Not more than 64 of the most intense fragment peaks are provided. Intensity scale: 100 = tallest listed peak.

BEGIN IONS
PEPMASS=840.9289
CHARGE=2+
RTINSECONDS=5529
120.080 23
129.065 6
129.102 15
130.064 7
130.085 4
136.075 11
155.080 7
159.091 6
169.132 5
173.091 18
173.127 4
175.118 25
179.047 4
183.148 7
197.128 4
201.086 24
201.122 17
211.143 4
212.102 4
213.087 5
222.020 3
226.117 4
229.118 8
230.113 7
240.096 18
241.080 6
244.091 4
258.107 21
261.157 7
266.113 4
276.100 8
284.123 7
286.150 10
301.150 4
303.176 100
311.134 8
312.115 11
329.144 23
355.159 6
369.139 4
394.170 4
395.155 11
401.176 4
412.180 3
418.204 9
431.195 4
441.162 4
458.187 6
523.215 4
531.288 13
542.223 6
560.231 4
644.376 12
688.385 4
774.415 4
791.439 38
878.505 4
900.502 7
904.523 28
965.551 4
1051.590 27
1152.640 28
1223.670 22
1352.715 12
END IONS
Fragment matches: y2 303.176, y6 791.439, y7 904.523, y9 1152.640, y8 1051.590, y1 175.118, b2 201.086, F immonium 120.080, b3 329.144, y10 1223.670, int(EQ) 258.107, int(EQ-H2O) 240.096, a2 173.091, int(LD-CO) 201.122, y4 531.288, y5 644.376, y11 1352.715, b3-NH3 312.115, y2-NH3 286.150, y3 418.204, int(LD) 229.118, b3-H2O 311.134, int(FI) 261.157, int(EQ-CO) 230.113, b4 458.187, a3 301.150, int(DQ) 244.091, y6-NH3 774.415, b4-NH3 441.162, y3-NH3 401.176
Candidates, best first:
- AEQEATFIFLLDQR (prob. 0.99)
Mods: none
Error: -5.1 ppm
Intensity explained: 74%
Cleavages seen: 12 of 13
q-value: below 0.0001
Protein: Uncharacterized protein (NITMOv2_0369, A0A0K2G791)
Protein's organism: Nitrospira moscoviensis
Residues whose order the peaks leave open: A1-E2

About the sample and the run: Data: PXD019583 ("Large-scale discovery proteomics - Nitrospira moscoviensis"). Organism: Nitrospira moscoviensis. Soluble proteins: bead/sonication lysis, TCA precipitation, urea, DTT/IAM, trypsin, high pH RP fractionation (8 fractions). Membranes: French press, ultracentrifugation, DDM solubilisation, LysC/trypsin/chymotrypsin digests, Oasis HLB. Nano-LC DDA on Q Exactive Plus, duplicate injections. Conditions of this sample: run type: fraction series; strain: M-1; genome: NZ_CP011801.1; material: cells; medium: NOB mineral salts medium with nitrite; setting: membrane bioreactor, steady state; extract: soluble protein fraction, high pH reversed-phase fractionated; fraction: high pH fraction 6. Proteolysis: trypsin.